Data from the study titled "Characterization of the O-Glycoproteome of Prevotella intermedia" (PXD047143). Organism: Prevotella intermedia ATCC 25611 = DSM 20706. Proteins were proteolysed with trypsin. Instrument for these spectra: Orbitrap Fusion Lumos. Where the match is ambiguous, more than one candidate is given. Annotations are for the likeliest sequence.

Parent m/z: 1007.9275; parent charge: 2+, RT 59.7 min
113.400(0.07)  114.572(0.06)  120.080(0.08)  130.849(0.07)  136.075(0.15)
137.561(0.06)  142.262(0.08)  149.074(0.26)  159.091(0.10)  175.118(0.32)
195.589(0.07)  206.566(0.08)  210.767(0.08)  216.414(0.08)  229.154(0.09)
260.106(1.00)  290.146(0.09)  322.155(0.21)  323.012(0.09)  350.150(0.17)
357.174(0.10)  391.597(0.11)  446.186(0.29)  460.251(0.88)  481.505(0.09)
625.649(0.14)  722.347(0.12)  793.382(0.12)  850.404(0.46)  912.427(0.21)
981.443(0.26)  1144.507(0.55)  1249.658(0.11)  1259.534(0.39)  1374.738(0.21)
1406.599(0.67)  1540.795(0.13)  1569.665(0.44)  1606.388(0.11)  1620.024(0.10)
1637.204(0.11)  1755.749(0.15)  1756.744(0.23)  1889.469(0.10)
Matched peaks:
  175.118 y1
  290.146 y2
  460.251 y4
  722.347 y6
  793.382 y7
  850.404 y8
  981.443 y9
  1144.507 y10
  1259.534 y11
  1406.599 y12
  1569.665 y13
  1755.749 y14
  260.106 b2
  446.186 b3
  322.155 int WY-CO
  350.150 int WY
  120.080 F immonium
  136.075 Y immonium
  159.091 W immonium
  1756.744 y14 isotope
First choice: MQWYFDYMGAFDGLDR (99%)
PTMs: none
Calculated mass: 2013.8390 Da
Precursor error: +0.7 ppm
Precursor neutral mass: 2013.840 Da